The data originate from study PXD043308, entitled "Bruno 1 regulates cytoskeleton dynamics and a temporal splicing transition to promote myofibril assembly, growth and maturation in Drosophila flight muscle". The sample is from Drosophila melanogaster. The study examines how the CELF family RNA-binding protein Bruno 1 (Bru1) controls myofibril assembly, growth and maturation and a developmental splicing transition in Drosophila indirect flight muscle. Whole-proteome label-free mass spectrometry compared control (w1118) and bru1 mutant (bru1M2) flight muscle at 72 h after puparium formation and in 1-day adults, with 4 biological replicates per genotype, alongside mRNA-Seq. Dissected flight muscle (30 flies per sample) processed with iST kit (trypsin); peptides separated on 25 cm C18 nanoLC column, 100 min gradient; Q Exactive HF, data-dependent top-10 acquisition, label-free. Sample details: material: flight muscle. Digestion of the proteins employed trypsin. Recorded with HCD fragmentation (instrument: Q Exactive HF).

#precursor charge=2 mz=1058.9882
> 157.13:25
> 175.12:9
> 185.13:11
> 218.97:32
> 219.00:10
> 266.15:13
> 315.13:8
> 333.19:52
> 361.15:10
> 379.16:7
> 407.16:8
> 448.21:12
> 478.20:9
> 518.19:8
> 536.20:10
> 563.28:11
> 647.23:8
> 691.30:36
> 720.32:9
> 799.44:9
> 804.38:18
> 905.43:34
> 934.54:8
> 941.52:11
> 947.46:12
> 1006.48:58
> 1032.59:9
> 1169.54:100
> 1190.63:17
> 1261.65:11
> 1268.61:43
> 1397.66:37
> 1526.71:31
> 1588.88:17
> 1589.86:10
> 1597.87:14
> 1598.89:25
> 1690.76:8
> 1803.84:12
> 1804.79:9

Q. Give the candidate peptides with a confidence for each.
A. AIEGGYEEVYTTINEDGTR
Est. probability: 99%
Lower-ranked matches: none in contention

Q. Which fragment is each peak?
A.
175.12  y1
333.19  y3
448.21  y4
691.30  y6
804.38  y7
905.43  y8
1006.48  y9
1169.54  y10
1268.61  y11
1397.66  y12
1526.71  y13
185.13  b2
720.32  b7
157.13  a2
407.16  int EGGY

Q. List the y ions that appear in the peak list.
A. y1, y3, y4, y6, y7, y8, y9, y10, y11, y12 and y13.

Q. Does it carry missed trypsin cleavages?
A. Zero.

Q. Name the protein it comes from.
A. Uncharacterized protein, isoform B (CG9480, A0A0B4LH29), residues 99 to 117 (shared; other genes: 1).

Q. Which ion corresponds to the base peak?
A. Peak m/z 1169.54 -> y10: the last 10 residues (YTTINEDGTR), charge 1+.